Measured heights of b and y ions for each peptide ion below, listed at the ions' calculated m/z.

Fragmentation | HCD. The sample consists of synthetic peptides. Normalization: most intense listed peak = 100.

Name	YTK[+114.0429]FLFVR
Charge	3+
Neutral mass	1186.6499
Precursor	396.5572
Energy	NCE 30
mz 175.119 abund 28.0 <y1>
mz 211.132 abund 4.0 <y3^2>
mz 265.118 abund 9.0 <b2>
mz 274.187 abund 30.0 <y2>
mz 421.256 abund 100.0 <y3>
mz 462.277 abund 2.0 <y6^2>
mz 507.256 abund 4.0 <b3>
mz 534.340 abund 37.0 <y4>
mz 654.325 abund 4.0 <b4>
mz 681.408 abund 33.0 <y5>

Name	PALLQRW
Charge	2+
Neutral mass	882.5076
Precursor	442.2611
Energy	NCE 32
mz 169.097 abund 58.0 <b2>
mz 205.097 abund 3.0 <y1>
mz 282.181 abund 14.0 <b3>
mz 340.216 abund 2.0 <b6^2>
mz 361.198 abund 6.0 <y2>
mz 395.265 abund 1.0 <b4>
mz 489.257 abund 22.0 <y3>
mz 602.341 abund 50.0 <y4>
mz 715.425 abund 83.0 <y5>
mz 786.462 abund 100.0 <y6>

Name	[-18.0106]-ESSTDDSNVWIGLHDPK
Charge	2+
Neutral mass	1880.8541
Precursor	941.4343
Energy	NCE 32
mz 147.113 abund 11.0 <y1>
mz 199.071 abund 2.0 <b2>
mz 244.166 abund 100.0 <y2>
mz 286.103 abund 6.0 <b3>
mz 359.193 abund 7.0 <y3>
mz 387.151 abund 8.0 <b4>
mz 496.251 abund 16.0 <y4>
mz 502.178 abund 11.0 <b5>
mz 609.336 abund 5.0 <y5>
mz 617.205 abund 18.0 <b6>
mz 666.357 abund 38.0 <y6>
mz 704.237 abund 11.0 <b7>
mz 779.441 abund 19.0 <y7>
mz 818.280 abund 4.0 <b8>
mz 917.348 abund 36.0 <b9>
mz 965.520 abund 30.0 <y8>
mz 1064.589 abund 6.0 <y9>
mz 1103.428 abund 5.0 <b10>
mz 1178.632 abund 4.0 <y10>
mz 1216.512 abund 1.0 <b11>
mz 1265.664 abund 4.0 <y11>
mz 1380.691 abund 3.0 <y12>
mz 1495.718 abund 1.0 <y13>
mz 1638.703 abund 7.0 <b15>

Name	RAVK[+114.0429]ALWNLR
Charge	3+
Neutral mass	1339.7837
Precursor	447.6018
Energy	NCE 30
mz 175.119 abund 9.0 <y1>
mz 285.180 abund 7.0 <b4^2>
mz 288.203 abund 7.0 <y2>
mz 294.666 abund 2.0 <y4^2>
mz 320.698 abund 7.0 <b5^2>
mz 327.214 abund 15.0 <b3>
mz 351.208 abund 2.0 <y5^2>
mz 377.240 abund 3.0 <b6^2>
mz 402.246 abund 34.0 <y3>
mz 470.280 abund 2.0 <b7^2>
mz 569.352 abund 10.0 <b4>
mz 588.325 abund 100.0 <y4>
mz 640.389 abund 17.0 <b5>
mz 701.409 abund 36.0 <y5>
mz 753.473 abund 7.0 <b6>
mz 772.446 abund 20.0 <y6>

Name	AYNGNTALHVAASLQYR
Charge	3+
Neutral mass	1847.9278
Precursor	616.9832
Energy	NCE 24
mz 175.119 abund 1.0 <y1>
mz 235.108 abund 20.0 <b2>
mz 349.151 abund 4.0 <b3>
mz 466.241 abund 2.0 <y3>
mz 521.259 abund 1.0 <b10^2>
mz 522.783 abund 3.0 <y9^2>
mz 556.778 abund 1.0 <b11^2>
mz 579.325 abund 4.0 <y4>
mz 614.844 abund 5.0 <y11^2>
mz 665.367 abund 6.0 <y12^2>
mz 666.357 abund 5.0 <y5>
mz 722.389 abund 6.0 <y13^2>
mz 737.394 abund 6.0 <y6>
mz 750.900 abund 30.0 <y14^2>
mz 807.921 abund 100.0 <y15^2>
mz 808.431 abund 99.0 <y7>
mz 889.453 abund 3.0 <y16^2>
mz 907.500 abund 3.0 <y8>
mz 1044.558 abund 2.0 <y9>

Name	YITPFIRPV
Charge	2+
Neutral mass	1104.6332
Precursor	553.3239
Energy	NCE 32
mz 215.139 abund 7.0 <y2>
mz 277.155 abund 34.0 <b2>
mz 316.200 abund 2.0 <y5^2>
mz 364.726 abund 39.0 <y6^2>
mz 371.240 abund 6.0 <y3>
mz 378.202 abund 9.0 <b3>
mz 415.250 abund 13.0 <y7^2>
mz 484.324 abund 12.0 <y4>
mz 631.393 abund 24.0 <y5>
mz 728.445 abund 100.0 <y6>
mz 829.493 abund 66.0 <y7>
mz 942.577 abund 4.0 <y8>

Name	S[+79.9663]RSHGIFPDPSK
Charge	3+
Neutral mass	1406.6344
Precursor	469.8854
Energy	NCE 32
mz 147.113 abund 21.0 <y1>
mz 234.145 abund 21.0 <y2>
mz 272.142 abund 8.0 <y5^2>
mz 274.602 abund 9.0 <b4^2>
mz 303.113 abund 16.0 <b5^2>
mz 331.198 abund 100.0 <y3>
mz 359.655 abund 8.0 <b6^2>
mz 433.189 abund 5.0 <b7^2>
mz 446.225 abund 8.0 <y4>
mz 543.277 abund 39.0 <y5>
mz 605.219 abund 12.0 <b5>
mz 690.346 abund 21.0 <y6>
mz 718.303 abund 5.0 <b6>
mz 860.451 abund 3.0 <y8>
mz 865.372 abund 2.0 <b7>

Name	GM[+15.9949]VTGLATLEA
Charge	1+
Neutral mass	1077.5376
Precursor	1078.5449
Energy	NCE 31
mz 205.064 abund 75.2 <b2>
mz 304.133 abund 36.1 <b3>
mz 405.180 abund 72.2 <b4>
mz 433.229 abund 21.7 <y4>
mz 462.202 abund 42.3 <b5>
mz 575.286 abund 100.0 <b6>
mz 646.323 abund 57.7 <b7>
mz 747.371 abund 43.3 <b8>
mz 860.455 abund 21.7 <b9>

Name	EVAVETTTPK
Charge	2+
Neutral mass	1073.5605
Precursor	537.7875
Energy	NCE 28
mz 147.113 abund 2.0 <y1>
mz 229.118 abund 24.0 <b2>
mz 244.166 abund 20.0 <y2>
mz 300.155 abund 13.0 <b3>
mz 345.213 abund 7.0 <y3>
mz 388.213 abund 5.0 <y7^2>
mz 399.224 abund 2.0 <b4>
mz 423.732 abund 2.0 <y8^2>
mz 446.261 abund 5.0 <y4>
mz 547.309 abund 31.0 <y5>
mz 676.351 abund 100.0 <y6>
mz 775.420 abund 33.0 <y7>
mz 846.457 abund 79.0 <y8>
mz 945.525 abund 1.0 <y9>